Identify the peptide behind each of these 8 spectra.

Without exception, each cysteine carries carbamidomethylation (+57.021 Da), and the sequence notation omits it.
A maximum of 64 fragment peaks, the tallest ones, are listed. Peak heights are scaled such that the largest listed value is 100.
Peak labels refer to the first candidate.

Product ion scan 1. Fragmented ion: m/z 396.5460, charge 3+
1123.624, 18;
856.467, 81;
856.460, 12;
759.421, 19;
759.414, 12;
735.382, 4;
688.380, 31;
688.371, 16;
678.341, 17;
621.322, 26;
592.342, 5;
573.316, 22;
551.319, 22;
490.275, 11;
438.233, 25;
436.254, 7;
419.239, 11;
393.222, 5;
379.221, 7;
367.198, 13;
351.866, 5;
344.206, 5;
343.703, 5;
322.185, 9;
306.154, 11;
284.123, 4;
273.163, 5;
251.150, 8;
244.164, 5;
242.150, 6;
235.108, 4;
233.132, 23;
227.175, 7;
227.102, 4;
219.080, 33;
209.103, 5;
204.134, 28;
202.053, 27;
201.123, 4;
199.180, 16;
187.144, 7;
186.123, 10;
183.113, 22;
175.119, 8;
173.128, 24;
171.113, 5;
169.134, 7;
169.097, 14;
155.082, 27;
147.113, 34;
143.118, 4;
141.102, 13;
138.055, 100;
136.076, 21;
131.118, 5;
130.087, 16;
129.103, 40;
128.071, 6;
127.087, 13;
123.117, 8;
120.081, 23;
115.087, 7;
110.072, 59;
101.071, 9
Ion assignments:
| m/z | ion |
|---|---|
| 110.072 | H immonium |
| 129.103 | y1-H2O |
| 130.087 | y1-NH3 |
| 136.076 | Y immonium |
| 147.113 | y1 |
| 155.082 | b2-CH4SO |
| 186.123 | y2-H2O |
| 204.134 | y2 |
| 219.080 | b2 |
| 306.154 | int(PAH) |
| 322.185 | int(AHL) |
| 367.198 | y3 |
| 393.222 | int(AHLA) |
| 419.239 | int(IPAH) |
| 436.254 | b5-CH4SO |
| 438.233 | y4 |
| 490.275 | int(PAHLA) |
| 551.319 | y5 |
| 573.316 | b6-CH4SO |
| 688.380 | y6 |
| 759.414 | y7 |
| 856.467 | y8 |
Candidates: {"AM[Oxidation]IPAHLAYGK": "almost certain, 99%"}
Mods: oxidation on M2
Source protein: peptidylprolyl isomerase (fkbp11, Q7ZZA3)
Species: Danio rerio
Stretches of unproven order: A1-M2

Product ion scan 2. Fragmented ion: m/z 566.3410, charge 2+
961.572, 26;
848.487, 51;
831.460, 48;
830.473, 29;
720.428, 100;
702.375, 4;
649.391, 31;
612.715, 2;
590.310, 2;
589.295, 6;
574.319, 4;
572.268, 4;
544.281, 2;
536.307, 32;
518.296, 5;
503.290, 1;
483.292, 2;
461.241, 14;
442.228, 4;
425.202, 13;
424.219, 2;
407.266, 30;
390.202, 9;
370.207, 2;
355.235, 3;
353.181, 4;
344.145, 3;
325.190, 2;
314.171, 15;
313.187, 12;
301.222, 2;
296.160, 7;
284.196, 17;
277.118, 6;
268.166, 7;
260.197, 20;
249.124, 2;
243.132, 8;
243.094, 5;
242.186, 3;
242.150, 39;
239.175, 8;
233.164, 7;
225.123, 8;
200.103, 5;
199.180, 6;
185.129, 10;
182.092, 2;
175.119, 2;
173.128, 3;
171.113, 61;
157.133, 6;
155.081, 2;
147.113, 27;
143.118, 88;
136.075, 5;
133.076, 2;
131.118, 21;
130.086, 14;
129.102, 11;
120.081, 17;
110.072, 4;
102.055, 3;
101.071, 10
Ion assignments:
| m/z | ion |
|---|---|
| 101.071 | Q immonium |
| 102.055 | E immonium |
| 120.081 | F immonium |
| 129.102 | y1-H2O |
| 130.086 | y1-NH3 |
| 143.118 | a2 |
| 147.113 | y1 |
| 157.133 | int(AI-CO) |
| 171.113 | b2 |
| 185.129 | int(AI) |
| 200.103 | int(QA) |
| 225.123 | int(IE-H2O) |
| 242.150 | int(LQ) |
| 242.186 | y2-H2O |
| 243.132 | int(IE) |
| 249.124 | int(EF-CO) |
| 260.197 | y2 |
| 277.118 | int(EF) |
| 284.196 | b3 |
| 296.160 | int(AIE-H2O) |
| 313.187 | int(LQA) |
| 314.171 | int(AIE) |
| 355.235 | int(LLQ) |
| 390.202 | int(IEF) |
| 407.266 | y3 |
| 442.228 | int(QAIE) |
| 461.241 | int(AIEF) |
| 483.292 | b5 |
| 518.296 | y4-H2O |
| 536.307 | y4 |
| 649.391 | y5 |
| 720.428 | y6 |
| 830.473 | y7-H2O |
| 831.460 | y7-NH3 |
| 848.487 | y7 |
| 961.572 | y8 |
Candidates: {"GLLQAIEFLK": "almost certain, 99%"}
Mods: none
Stretches of unproven order: G1-L2

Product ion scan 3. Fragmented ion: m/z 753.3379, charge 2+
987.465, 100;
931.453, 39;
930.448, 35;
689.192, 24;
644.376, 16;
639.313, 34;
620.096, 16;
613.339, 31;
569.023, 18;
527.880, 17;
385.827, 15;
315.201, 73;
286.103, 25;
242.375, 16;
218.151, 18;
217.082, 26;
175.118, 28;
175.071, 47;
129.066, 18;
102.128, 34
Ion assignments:
| m/z | ion |
|---|---|
| 175.071 | b2 |
| 217.082 | int(SE) |
| 218.151 | y2 |
| 315.201 | y3 |
| 930.448 | y9 |
| 931.453 | y9 M+1 |
| 987.465 | y10 |
Candidates: {"SSSEQGPSSSEQPAK": "highly likely, 90%"}
Mods: none
Source protein: Solute carrier family 2, facilitated glucose transporter member 5 (slc2a3a, A0A8M2B5Y7)
Species: Danio rerio
Stretches of unproven order: S3-Q5, P7-Q12, A14-K15

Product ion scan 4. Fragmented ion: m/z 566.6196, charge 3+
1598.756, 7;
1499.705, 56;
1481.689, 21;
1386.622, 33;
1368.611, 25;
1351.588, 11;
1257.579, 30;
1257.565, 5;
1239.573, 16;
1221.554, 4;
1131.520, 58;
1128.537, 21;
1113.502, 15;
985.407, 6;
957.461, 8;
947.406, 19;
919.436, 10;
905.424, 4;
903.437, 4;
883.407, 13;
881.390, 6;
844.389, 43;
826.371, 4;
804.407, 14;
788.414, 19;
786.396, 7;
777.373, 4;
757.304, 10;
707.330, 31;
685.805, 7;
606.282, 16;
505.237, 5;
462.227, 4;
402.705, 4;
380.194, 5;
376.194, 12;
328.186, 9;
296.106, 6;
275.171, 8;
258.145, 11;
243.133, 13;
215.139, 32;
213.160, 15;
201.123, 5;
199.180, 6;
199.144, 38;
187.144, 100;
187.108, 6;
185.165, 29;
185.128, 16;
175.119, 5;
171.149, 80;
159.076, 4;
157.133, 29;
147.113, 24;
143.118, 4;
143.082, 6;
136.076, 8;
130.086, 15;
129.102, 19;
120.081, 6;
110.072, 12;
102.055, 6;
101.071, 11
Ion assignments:
| m/z | ion |
|---|---|
| 102.055 | E immonium |
| 110.072 | H immonium |
| 171.149 | a2 |
| 175.119 | y1 |
| 185.165 | int(VL-CO) |
| 199.144 | b2 |
| 213.160 | int(VL) |
| 215.139 | int(LE-CO) |
| 243.133 | int(LE) |
| 376.194 | y4 |
| 505.237 | y5 |
| 606.282 | y6 |
| 707.330 | y7 |
| 826.371 | y8-H2O |
| 844.389 | y8 |
| 1128.537 | y11 |
| 1239.573 | y12-H2O |
| 1257.579 | y12 |
| 1368.611 | y13-H2O |
| 1386.622 | y13 |
| 1481.689 | y14-H2O |
| 1499.705 | y14 |
Candidates: {"VVLEEGNLHTTEGSGR": "almost certain, 99%"}
Mods: none
Source protein: Dihydropyrimidinase-related protein 2 (dpysl2a, A0A8M1RM42)
Species: Danio rerio
Stretches of unproven order: G6-L8, G13-G15

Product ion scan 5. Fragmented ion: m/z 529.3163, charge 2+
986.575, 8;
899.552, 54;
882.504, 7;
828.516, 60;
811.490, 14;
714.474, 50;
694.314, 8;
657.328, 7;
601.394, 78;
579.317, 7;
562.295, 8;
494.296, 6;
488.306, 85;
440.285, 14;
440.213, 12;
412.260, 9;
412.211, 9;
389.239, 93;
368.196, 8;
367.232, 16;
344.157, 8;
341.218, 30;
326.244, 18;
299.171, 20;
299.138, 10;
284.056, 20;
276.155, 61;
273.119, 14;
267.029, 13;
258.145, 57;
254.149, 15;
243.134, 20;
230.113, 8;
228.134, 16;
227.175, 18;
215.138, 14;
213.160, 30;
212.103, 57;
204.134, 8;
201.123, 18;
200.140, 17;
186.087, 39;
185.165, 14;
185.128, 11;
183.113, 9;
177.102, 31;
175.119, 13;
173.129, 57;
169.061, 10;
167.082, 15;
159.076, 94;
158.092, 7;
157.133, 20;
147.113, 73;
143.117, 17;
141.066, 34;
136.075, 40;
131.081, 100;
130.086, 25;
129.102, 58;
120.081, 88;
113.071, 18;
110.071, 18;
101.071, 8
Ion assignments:
| m/z | ion |
|---|---|
| 129.102 | y1-H2O |
| 130.086 | y1-NH3 |
| 131.081 | a2 |
| 141.066 | b2-H2O |
| 147.113 | y1 |
| 158.092 | int(AN-CO) |
| 159.076 | b2 |
| 185.165 | int(LV-CO) |
| 186.087 | int(AN) |
| 200.140 | int(NL-CO) |
| 212.103 | b3-H2O |
| 213.160 | int(LV) |
| 215.138 | int(IE-CO) |
| 227.175 | int(LL) |
| 228.134 | int(NL) |
| 230.113 | b3 |
| 243.134 | int(IE) |
| 258.145 | y2-H2O |
| 273.119 | int(SAN) |
| 276.155 | y2 |
| 299.171 | int(ANL) |
| 326.244 | int(LLV) |
| 341.218 | int(NLL) |
| 344.157 | b4 |
| 389.239 | y3 |
| 440.213 | b5-NH3 |
| 440.285 | int(NLLV) |
| 488.306 | y4 |
| 601.394 | y5 |
| 714.474 | y6 |
| 811.490 | y7-NH3 |
| 828.516 | y7 |
| 899.552 | y8 |
Candidates: {"ASANLLVIEK": "almost certain, 99%"}
Mods: none
Source protein: Titin isoform X1 (ttn.1, A0AC58GHJ4)
Species: Danio rerio
Stretches of unproven order: A1-S2

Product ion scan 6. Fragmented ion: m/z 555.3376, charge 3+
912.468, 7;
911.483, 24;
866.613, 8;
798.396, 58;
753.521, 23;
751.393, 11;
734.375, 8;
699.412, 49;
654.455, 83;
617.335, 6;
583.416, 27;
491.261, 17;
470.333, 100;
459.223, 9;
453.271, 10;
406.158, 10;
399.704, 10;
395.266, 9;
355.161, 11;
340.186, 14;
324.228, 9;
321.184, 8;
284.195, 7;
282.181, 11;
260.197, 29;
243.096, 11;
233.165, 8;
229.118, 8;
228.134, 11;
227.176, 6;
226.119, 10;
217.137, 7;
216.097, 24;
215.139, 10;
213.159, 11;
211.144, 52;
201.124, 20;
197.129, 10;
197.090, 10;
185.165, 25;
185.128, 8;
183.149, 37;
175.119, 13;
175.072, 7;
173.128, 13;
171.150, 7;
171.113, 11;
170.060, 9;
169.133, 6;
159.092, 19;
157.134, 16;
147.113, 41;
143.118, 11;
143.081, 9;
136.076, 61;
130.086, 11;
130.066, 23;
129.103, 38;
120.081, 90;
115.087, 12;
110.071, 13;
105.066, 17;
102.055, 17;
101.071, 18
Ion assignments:
| m/z | ion |
|---|---|
| 101.071 | Q immonium |
| 102.055 | E immonium |
| 129.103 | y1-H2O |
| 130.086 | y1-NH3 |
| 147.113 | y1 |
| 216.097 | b2 |
| 260.197 | y2 |
| 282.181 | int(ALP) |
| 284.195 | int(LVA) |
| 324.228 | int(LPL) |
| 340.186 | int(PIE) |
| 395.266 | int(ALPL) |
| 399.704 | b7^2 |
| 453.271 | int(PIEL) |
| 459.223 | b4 |
| 470.333 | y4 |
| 583.416 | y5 |
| 654.455 | y6 |
| 753.521 | y7 |
| 798.396 | b7 |
| 866.613 | y8 |
| 911.483 | b8 |
Candidates: {"SQDKPIELVALPLLK": "almost certain, 99%"}
Mods: none
Source protein: Serine/threonine protein phosphatase 2A regulatory subunit (ppp2r5ea, Q8AXX6)
Species: Danio rerio
Stretches of unproven order: S1-Q2, D3-K4, P5-E7, P12-L13

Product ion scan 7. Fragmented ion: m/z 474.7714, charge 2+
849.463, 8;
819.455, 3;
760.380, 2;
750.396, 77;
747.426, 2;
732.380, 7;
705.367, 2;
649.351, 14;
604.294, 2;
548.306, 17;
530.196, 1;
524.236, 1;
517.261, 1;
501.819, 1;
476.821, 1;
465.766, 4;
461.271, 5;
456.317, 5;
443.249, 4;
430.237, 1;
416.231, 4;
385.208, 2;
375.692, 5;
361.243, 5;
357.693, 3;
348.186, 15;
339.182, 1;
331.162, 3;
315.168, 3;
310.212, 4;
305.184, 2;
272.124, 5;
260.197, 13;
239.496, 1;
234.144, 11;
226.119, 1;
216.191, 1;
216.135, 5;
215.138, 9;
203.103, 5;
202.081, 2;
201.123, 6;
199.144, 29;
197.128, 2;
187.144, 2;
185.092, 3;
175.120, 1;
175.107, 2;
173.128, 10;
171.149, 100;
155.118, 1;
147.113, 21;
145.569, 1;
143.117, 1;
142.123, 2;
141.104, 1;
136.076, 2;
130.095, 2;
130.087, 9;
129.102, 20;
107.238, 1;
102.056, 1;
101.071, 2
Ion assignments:
| m/z | ion |
|---|---|
| 129.102 | y1-H2O |
| 130.087 | y1-NH3 |
| 147.113 | y1 |
| 171.149 | a2 |
| 173.128 | int(VT-CO) |
| 175.107 | int(TT-CO) |
| 185.092 | int(TT-H2O) |
| 199.144 | b2 |
| 201.123 | int(VT) |
| 202.081 | int(NS) |
| 203.103 | int(TT) |
| 216.135 | y2-H2O |
| 234.144 | y2 |
| 315.168 | int(SLN) |
| 331.162 | y3-NH3 |
| 348.186 | y3 |
| 416.231 | y8-H2O^2 |
| 461.271 | y4 |
| 465.766 | parent-H2O^2 |
| 548.306 | y5 |
| 649.351 | y6 |
| 732.380 | y7-H2O |
| 750.396 | y7 |
| 849.463 | y8 |
Candidates: {"VVTTSLNSK": "almost certain, 99%"}
Mods: none
Source protein: Uncharacterized protein tnxba isoform X1 (tnxba, A0AC58HJB9)
Species: Danio rerio
Stretches of unproven order: none

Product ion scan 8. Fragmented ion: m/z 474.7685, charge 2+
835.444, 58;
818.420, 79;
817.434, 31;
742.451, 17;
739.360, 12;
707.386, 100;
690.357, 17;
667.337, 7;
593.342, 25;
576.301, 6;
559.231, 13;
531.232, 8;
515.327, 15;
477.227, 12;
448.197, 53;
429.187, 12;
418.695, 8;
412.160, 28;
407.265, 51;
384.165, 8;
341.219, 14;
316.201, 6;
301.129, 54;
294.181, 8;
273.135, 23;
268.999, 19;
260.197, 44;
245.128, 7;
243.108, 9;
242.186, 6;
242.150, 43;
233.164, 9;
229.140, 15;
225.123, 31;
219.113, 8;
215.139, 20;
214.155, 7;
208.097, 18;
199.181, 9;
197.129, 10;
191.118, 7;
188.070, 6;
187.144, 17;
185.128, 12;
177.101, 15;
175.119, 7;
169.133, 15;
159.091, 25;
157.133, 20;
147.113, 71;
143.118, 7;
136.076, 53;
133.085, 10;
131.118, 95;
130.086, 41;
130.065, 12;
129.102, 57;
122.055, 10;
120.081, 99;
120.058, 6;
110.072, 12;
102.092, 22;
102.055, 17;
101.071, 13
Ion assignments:
| m/z | ion |
|---|---|
| 101.071 | Q immonium |
| 120.081 | F immonium |
| 129.102 | y1-H2O |
| 130.086 | y1-NH3 |
| 147.113 | y1 |
| 159.091 | W immonium |
| 214.155 | a2 |
| 225.123 | b2-NH3 |
| 242.150 | b2 |
| 242.186 | y2-H2O |
| 243.108 | int(QN) |
| 260.197 | y2 |
| 273.135 | int(NW-CO) |
| 301.129 | int(NW) |
| 407.265 | y3 |
| 429.187 | int(QNW) |
| 448.197 | int(NWF) |
| 593.342 | y4 |
| 690.357 | y5-NH3 |
| 707.386 | y5 |
| 818.420 | y6-NH3 |
| 835.444 | y6 |
Candidates: {"LQNWFLK": "almost certain, 99%"}
Mods: none
Source protein: Flavin-containing monooxygenase (fmo5, Q7T1D7)
Species: Danio rerio
Stretches of unproven order: none

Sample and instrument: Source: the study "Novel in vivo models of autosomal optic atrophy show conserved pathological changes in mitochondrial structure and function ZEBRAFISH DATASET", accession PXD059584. The material is from Danio rerio. Protein digestion was performed with trypsin. These spectra were measured on Q Exactive. Processing: isotope clusters collapsed and converted to charge 1; other peaks left as measured.